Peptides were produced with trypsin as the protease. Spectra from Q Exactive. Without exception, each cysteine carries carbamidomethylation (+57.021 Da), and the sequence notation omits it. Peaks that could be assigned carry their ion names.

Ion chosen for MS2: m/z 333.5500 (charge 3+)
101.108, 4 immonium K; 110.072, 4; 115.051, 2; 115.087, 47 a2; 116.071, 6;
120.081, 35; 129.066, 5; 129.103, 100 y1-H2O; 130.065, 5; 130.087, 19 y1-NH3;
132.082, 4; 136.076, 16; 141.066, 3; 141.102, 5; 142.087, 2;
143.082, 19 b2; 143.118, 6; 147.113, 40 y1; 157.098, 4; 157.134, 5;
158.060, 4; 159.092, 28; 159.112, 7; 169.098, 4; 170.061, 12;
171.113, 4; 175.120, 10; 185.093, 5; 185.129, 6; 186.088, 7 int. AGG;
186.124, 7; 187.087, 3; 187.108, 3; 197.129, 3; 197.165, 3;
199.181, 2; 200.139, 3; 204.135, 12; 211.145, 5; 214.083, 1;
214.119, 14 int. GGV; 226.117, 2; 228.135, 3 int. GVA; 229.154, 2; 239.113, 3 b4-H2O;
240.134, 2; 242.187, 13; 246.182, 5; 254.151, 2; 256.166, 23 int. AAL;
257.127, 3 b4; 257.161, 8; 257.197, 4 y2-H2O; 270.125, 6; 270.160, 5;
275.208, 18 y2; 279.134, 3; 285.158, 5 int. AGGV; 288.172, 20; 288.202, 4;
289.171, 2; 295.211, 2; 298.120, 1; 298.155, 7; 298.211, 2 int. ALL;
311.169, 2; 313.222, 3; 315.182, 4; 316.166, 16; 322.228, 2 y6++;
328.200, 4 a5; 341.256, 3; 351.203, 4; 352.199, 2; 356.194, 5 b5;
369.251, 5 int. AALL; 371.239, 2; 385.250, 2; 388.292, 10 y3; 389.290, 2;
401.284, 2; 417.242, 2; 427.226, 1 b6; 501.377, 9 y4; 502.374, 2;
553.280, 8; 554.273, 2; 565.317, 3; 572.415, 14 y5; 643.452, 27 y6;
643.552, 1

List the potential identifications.
* AAGGVAALLKK (prob. 99%)

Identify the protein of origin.
Sterol 24-C-methyltransferase erg-4 (erg-4, Q9P3R1), residues 29 to 39.